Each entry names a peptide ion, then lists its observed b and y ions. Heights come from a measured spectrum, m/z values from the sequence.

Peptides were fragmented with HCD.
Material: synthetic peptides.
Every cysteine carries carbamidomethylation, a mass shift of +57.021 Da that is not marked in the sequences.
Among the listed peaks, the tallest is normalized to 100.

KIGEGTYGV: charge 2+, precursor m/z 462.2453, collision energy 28
175.108   100 y2
806.404   57 b8
749.383   52 b7
118.086   50 y1
586.320   46 b6
338.171   16 y3
428.250   6 b4
485.272   5 b5
242.186   4 b2
682.304   3 y7
299.208   2 b3
496.240   2 y5

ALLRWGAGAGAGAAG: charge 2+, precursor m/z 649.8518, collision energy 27
541.299   100 b12(2+)
576.817   37 b13(2+)
477.269   30 b10(2+)
512.788   30 b11(2+)
147.076   24 y2
1081.590   23 b12
896.510   21 b9
1024.569   19 b11
953.532   16 b10
1152.627   16 b13
768.452   12 b7
454.314   11 b4
275.135   8 y4
612.336   8 b14(2+)
185.128   7 b2
403.194   7 y6
825.473   7 b8
448.759   6 b9(2+)
697.414   6 b6
218.114   5 y3
640.393   5 b5
346.172   3 y5
531.252   3 y8
1001.491   3 y12
1114.575   3 y13
413.240   2 b8(2+)
474.231   2 y7
659.311   2 y10
845.390   2 y11
298.213   1 b3
602.289   1 y9

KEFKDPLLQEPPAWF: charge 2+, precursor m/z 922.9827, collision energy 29
617.308   100 y5
1228.657   37 b10
840.443   27 b14(2+)
747.404   24 b13(2+)
352.166   15 y2
971.556   14 b8
1099.615   14 b9
648.335   13 b5
520.255   11 y4
663.359   9 b11(2+)
711.885   7 b12(2+)
533.308   6 b4
858.472   6 b7
1197.630   4 y10
405.213   3 b3
746.351   3 y6
1325.710   3 b11
1493.800   3 b13
166.086   2 y1
614.832   2 b10(2+)
874.409   2 y7
258.145   1 b2
987.493   1 y8

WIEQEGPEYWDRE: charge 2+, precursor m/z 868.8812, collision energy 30
1051.448   100 y8
1437.592   72 y11
300.171   47 b2
1180.491   45 y9
994.427   41 y7
605.268   36 y4
304.162   35 y2
1308.549   33 y10
768.331   29 y5
429.213   22 b3
419.188   20 y3
686.314   9 b5
557.272   8 b4
1550.676   8 y12
497.717   7 y7(2+)
897.374   4 y6
148.060   2 y1
526.228   2 y8(2+)
654.778   2 y10(2+)
743.336   1 b6

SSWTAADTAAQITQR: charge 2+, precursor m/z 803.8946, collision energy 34
1074.554   100 y10
1003.517   73 y9
1145.591   71 y11
888.490   70 y8
1246.639   47 y12
716.405   46 y6
787.442   40 y7
404.225   33 y3
175.119   31 y1
645.368   19 y5
517.309   18 y4
303.178   17 y2
175.071   8 b2
462.198   8 b4
361.151   7 b3
533.235   4 b5
604.273   1 b6

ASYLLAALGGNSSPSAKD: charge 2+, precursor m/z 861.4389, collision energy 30
919.412   100 y10
517.262   84 y5
1174.570   56 y13
1103.533   44 y12
1032.496   42 y11
322.140   33 b3
435.224   32 b4
862.390   27 y9
619.345   24 b6
690.382   24 b7
1287.654   24 y14
262.140   22 y2
604.294   19 y6
548.308   16 b5
691.326   11 y7
333.177   7 y3
805.369   7 y8
803.466   6 b8
134.045   5 y1
420.209   4 y4
860.488   4 b9
159.076   3 b2
1400.738   3 y15

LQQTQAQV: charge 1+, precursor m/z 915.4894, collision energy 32
242.150   100 b2
370.208   55 b3
670.352   42 b6
471.256   30 b4
317.182   26 y3
246.145   21 y2
599.315   19 b5

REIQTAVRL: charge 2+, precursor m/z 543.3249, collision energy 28
477.778   100 b8(2+)
798.447   60 b7
699.378   44 b6
929.541   39 y8
800.499   31 y7
687.415   17 y6
628.341   16 b5
286.151   13 b2
350.193   12 b6(2+)
527.294   12 b4
559.356   11 y5
132.102   8 y1
288.203   7 y2
387.271   4 y3
399.235   4 b3

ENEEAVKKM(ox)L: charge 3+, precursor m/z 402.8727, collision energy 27
353.220   100 y6(2+)
482.263   75 y8(2+)
539.284   43 y9(2+)
417.741   41 y7(2+)
317.701   38 y5(2+)
535.327   29 y4
407.232   23 y3
268.167   21 y4(2+)
705.433   18 y6
634.396   12 y5
132.102   11 y1
244.093   9 b2
279.137   9 y2
834.475   3 y7

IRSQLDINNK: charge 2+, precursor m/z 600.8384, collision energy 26
713.394   100 b6
488.283   57 y4
826.478   43 b7
940.521   43 b8
261.156   29 y2
375.199   29 y3
1054.564   29 b9
147.113   14 y1
598.367   14 b5

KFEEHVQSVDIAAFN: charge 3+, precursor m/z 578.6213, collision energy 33
133.061   100 y1
600.288   93 b10(2+)
280.129   34 y2
656.830   24 b11(2+)
692.349   22 b12(2+)
493.241   8 b8(2+)
671.315   8 b5
449.725   7 b7(2+)
727.867   6 b13(2+)
1199.569   6 b10
770.383   5 b6
542.775   4 b9(2+)
898.442   4 b7
1200.601   3 y11
351.166   2 y3
1084.542   2 b9
276.171   1 b2

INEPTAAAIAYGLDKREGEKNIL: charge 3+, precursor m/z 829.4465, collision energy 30
1065.581   100 y20(2+)
228.134   92 b2
357.177   39 b3
895.494   26 y16(2+)
931.013   25 y17(2+)
1130.103   23 y21(2+)
966.531   18 y18(2+)
1017.055   17 y19(2+)
803.433   16 y14(2+)
859.975   15 y15(2+)
1086.627   14 y9
1187.124   12 y22(2+)
1121.577   11 b21(2+)
1371.759   9 y12
767.915   7 y13(2+)
543.817   6 y9(2+)
935.987   6 b18(2+)
1534.822   6 y13
1605.859   6 y14
958.532   5 y8
487.324   4 y4
686.383   4 y12(2+)
1201.654   4 y10
1064.555   3 b20(2+)
132.102   2 y1
601.330   2 y10(2+)
626.314   2 b6
673.388   2 y6
952.510   2 b10
1314.738   2 y11
1718.944   2 y15
245.186   1 y2
697.352   1 b7
764.904   1 b15(2+)
802.430   1 y7

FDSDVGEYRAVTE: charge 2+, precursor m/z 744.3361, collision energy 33
924.442   100 y8
263.103   43 b2
738.378   29 y6
1023.511   29 y9
249.108   28 y2
465.162   24 b4
1225.570   23 y11
148.060   13 y1
1138.537   11 y10
867.421   10 y7
350.135   9 b3
1340.612   9 b12
575.315   7 y5
1239.564   7 b11
564.230   5 b5
1140.496   5 b10
1069.458   4 b9
570.751   2 b10(2+)
535.233   1 b9(2+)

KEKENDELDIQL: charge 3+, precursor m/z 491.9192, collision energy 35
551.257   100 b9(2+)
132.102   43 y1
1101.506   31 b9
437.201   10 b7(2+)
493.743   10 b8(2+)
873.395   10 b7
744.352   8 b6
607.799   6 b10(2+)
986.479   5 b8
372.680   4 b6(2+)
515.282   4 b4
260.160   3 y2
386.240   3 b3
258.145   2 b2
629.325   2 b5
1214.590   2 b10